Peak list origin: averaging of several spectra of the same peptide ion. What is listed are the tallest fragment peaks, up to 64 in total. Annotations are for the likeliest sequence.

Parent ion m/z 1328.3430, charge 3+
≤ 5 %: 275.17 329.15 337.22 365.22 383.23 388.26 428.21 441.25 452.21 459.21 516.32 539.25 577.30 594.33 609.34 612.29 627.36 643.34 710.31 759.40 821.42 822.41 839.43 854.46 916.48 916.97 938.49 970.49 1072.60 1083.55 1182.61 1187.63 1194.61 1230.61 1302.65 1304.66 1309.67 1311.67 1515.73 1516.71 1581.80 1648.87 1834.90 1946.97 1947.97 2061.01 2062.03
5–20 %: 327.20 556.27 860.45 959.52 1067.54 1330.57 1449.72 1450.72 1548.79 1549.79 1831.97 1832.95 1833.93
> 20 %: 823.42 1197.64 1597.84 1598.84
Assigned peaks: 275.17 [y2 +QK], 388.26 [y3 +I], 516.32 [y4 +Q], 759.40 [y6 +NE], 860.45 [y7 +T], 959.52 [y8 +V], 1072.60 [y9 +I], 1187.63 [y10 +D], 1302.65 [y11 +D], 1449.72 [y12 +F], 1548.79 [y13 +V], 916.48 [y16^2 +PSV], 1946.97 [y17 +D], 1067.54 [b18-H2O^2], 383.23 [int(PSVV)], 916.97 [y16^2 M+1], 1450.72 [y12 M+1], 1549.79 [y13 M+1], 1947.97 [y17 M+1]
What it could be:
  ETIHSRSYTHIIRN[Deamidated]IVN[Deamidated]DPSVVFDDIVTNEQIQK: 90%
Formula: C174H276N48O59 | Explained intensity: 22% | Protein's organism: Escherichia coli | Order not fixed by the main ion series: E1-N17, P19-V21, N29-E30, Q33-K34

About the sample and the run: The sample analysed here came from Escherichia coli. The peptide ions were fragmented by HCD.